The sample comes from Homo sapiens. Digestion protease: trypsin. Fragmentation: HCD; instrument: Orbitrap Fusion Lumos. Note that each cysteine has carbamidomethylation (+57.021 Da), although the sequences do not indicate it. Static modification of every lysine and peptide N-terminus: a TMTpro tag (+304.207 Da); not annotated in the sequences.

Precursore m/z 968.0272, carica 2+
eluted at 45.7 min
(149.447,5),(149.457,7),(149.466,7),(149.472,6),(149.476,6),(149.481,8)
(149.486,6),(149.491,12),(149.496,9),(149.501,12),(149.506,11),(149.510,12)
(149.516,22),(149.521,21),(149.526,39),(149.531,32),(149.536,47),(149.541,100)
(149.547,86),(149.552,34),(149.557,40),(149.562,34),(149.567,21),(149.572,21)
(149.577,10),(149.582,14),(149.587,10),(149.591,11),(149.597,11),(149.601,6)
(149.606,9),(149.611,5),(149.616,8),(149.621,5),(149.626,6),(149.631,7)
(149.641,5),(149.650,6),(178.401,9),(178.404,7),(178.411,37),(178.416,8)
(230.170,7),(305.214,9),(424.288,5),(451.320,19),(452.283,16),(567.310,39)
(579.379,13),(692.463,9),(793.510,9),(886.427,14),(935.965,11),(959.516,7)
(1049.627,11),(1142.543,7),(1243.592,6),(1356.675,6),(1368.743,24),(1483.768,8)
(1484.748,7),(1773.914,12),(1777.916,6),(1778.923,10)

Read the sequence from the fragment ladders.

For the precursor at m/z 968.0272 in charge state 2+, the neutral mass is 1934.040 Da.

Reading from the C-terminal end, the y series starts at water plus a proton (19.018):
y1 451.320: +432.302 = K(+304.21)
y2 579.379: +128.059 = Q
y3 692.463: +113.084 = L/I
y4 793.510: +101.047 = T
y6 1049.627: +256.117 = tentatively Q + Q
y(n) 1368.743: +319.116 = a gap that this step does not resolve
y(n) 1483.768: +115.025 = tentatively D
Gap from the last y ion to MH+: 451.28 = F with the terminal +304.21

The b-ion series, read from the N-terminus, with a start of 1.007 (one proton):
b1 452.283: +451.276 = F with the terminal +304.21
b2 567.310: +115.027 = tentatively D
b(n) 886.427: +319.117 = a gap that this step does not resolve
b(n) 1142.543: +256.116 = tentatively Q + Q
b(n) 1243.592: +101.049 = T
b(n) 1356.675: +113.083 = L/I
Taking water and the last b ion from MH+ leaves 560.36 = possibly K(+304.21) + Q

These steps get as far as F<115.027><319.117><256.116>TLQK, leaving the gaps open. L = Leu or Ile.

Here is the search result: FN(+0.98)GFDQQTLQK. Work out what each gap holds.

115.027: N(+0.98), 115.027 by calculation
319.117: GFD, 319.117 by calculation
256.116: QQ, 256.117 by calculation
Peptide mass: 1934.039 Da (calculated).

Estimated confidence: 99%
Fragment assignments: 567.310 b2; 1368.743 y9; 451.320 y1; 452.283 b1; 886.427 b5; 579.379 y2; 1049.627 y6; 305.214 cleaved tag; 692.463 y3; 793.510 y4; 1483.768 y10; 1142.543 b7; 959.516 precursor-NH3(2+); 1243.592 b8; 1356.675 b9; 424.288 a1